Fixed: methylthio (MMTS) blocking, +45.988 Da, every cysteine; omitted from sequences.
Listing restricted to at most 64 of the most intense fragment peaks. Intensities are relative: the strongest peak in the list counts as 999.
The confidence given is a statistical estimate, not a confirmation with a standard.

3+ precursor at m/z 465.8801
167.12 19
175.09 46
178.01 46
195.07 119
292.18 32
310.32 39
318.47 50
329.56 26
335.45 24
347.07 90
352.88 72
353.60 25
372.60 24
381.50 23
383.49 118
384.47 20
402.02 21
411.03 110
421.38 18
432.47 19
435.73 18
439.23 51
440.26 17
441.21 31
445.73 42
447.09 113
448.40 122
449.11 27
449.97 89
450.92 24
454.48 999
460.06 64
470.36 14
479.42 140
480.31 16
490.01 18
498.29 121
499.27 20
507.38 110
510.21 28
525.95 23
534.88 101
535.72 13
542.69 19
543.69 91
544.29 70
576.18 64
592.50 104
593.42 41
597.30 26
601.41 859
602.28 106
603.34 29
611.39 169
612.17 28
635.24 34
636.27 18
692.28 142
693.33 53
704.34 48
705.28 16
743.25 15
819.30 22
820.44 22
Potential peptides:
- GHDEHKGHDAHR [high]
Molecular formula: C56H82N24O19
Monoisotopic mass: 1394.6188 Da
Precursor error: -0.2 ppm
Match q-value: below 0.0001
Source protein: Uncharacterized protein (BEMITA_LOCUS13451, A0A9P0AID0)
Position in protein: 112-123
Peak assignments:
y1: 175.09
b2: 195.07
b3-H2O: 292.18
b3: 310.32
y6 2+: 347.07
b6 2+: 352.88
y7 2+: 411.03
b4: 439.23
b4 isotope: 440.26
y11 3+: 447.09
b8 2+: 449.97
y8 2+: 479.42
y4: 498.29
y4 isotope: 499.27
b9 2+: 507.38
y9 2+: 543.69
b5: 576.18
y10-H2O 2+: 592.50
y10 2+: 601.41
b11 2+: 611.39
y5: 635.24
y5 isotope: 636.27
y6: 692.28
y6 isotope: 693.33
b6: 704.34
b6 isotope: 705.28
y7: 820.44

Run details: organism=Bemisia tabaci. Recorded for this sample: material: whole adult insects; medium: cotton seedlings. The proteins were cleaved with trypsin. Mass spectrometer used: LTQ Orbitrap Velos. Expect fragment mass errors of up to 0.5 m/z.